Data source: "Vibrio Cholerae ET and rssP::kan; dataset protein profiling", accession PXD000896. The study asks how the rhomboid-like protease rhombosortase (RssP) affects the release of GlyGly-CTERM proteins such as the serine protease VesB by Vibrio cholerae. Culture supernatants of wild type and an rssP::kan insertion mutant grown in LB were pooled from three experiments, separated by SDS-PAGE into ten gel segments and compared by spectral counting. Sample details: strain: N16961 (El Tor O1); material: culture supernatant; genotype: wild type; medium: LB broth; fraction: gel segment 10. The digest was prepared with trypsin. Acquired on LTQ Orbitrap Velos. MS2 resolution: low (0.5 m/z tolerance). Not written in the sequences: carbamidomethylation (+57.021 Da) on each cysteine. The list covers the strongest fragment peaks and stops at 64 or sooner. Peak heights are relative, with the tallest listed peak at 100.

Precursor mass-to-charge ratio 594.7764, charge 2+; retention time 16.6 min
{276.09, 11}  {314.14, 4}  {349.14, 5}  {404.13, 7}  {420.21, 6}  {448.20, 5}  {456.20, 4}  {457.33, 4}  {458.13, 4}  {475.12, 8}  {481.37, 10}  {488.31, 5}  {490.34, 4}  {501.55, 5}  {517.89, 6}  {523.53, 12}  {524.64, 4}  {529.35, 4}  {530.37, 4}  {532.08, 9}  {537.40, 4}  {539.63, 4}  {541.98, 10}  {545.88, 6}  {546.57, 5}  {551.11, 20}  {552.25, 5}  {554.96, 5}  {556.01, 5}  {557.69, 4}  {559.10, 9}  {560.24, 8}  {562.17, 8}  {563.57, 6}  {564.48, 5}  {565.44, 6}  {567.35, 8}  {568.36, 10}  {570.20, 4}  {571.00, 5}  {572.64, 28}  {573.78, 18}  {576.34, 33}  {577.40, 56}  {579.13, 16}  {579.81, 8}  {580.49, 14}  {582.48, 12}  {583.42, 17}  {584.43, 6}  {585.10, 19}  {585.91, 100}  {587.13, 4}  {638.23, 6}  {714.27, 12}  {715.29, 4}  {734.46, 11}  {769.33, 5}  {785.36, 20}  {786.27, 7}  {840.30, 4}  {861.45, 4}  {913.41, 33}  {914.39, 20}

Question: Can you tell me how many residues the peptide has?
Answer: Its length is 10 residues.

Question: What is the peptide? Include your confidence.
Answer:
1. FQQAYMASSR (confidence 99%)

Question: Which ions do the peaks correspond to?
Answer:
ion	m/z
p-H2O++	585.91
y8	913.41
y7	785.36
y8 13C	914.39
y5	551.11
y6	714.27
b2	276.09
b4	475.12
b3	404.13
y7 13C	786.27
b5	638.23
y4	420.21
b6	769.33
y5 13C	552.25
y3	349.14
b4-NH3	458.13
y6 13C	715.29
b7	840.30

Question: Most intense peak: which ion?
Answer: The peak at m/z 585.91 comes from p-H2O++, that is, the whole peptide after loss of water.